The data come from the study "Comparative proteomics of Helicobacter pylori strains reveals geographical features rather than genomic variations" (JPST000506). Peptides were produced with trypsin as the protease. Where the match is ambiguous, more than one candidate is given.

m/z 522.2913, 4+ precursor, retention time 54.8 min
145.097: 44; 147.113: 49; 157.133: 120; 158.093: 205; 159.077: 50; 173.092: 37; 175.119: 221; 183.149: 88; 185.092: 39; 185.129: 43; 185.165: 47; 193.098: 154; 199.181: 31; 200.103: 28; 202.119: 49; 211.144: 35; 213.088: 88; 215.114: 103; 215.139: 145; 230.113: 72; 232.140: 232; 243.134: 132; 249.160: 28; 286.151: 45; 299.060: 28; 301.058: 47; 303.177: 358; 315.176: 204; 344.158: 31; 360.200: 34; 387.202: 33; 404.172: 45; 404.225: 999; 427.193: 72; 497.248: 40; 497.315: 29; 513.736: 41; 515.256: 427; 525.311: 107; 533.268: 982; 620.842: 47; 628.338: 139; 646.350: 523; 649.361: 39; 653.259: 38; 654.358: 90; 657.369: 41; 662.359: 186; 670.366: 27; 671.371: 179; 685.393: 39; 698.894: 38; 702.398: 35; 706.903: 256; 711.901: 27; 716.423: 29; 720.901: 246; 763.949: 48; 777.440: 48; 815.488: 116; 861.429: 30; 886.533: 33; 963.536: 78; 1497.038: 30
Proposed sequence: SARPIEGLRPYTVLETAGR
Match probability: 0.99
Monoisotopic mass: 2085.1331 Da
Explained intensity: 77%
Cleavages seen: 12 of 18
Assigned peaks: 145.097 -> int. TA-CO | 158.093 -> b3++ | 159.077 -> b2 | 173.092 -> int. TA | 175.119 -> y1 | 183.149 -> int. PI-CO | 211.144 -> int. PI | 215.114 -> y2-NH3 | 215.139 -> int. IE-CO | 230.113 -> int. TAG | 232.140 -> y2 | 243.134 -> int. IE | 286.151 -> y3-NH3 | 303.177 -> y3 | 315.176 -> b3 | 387.202 -> y4-NH3 | 404.225 -> y4 | 497.315 -> a5 | 515.256 -> y5-H2O | 525.311 -> b5 | 533.268 -> y5 | 620.842 -> b11++ | 628.338 -> y6-H2O | 646.350 -> y6 | 654.358 -> b6 | 662.359 -> b12-H2O++ | 671.371 -> b12++ | 711.901 -> b13-H2O++ | 720.901 -> b13++ | 777.440 -> b14++ | 963.536 -> b9-NH3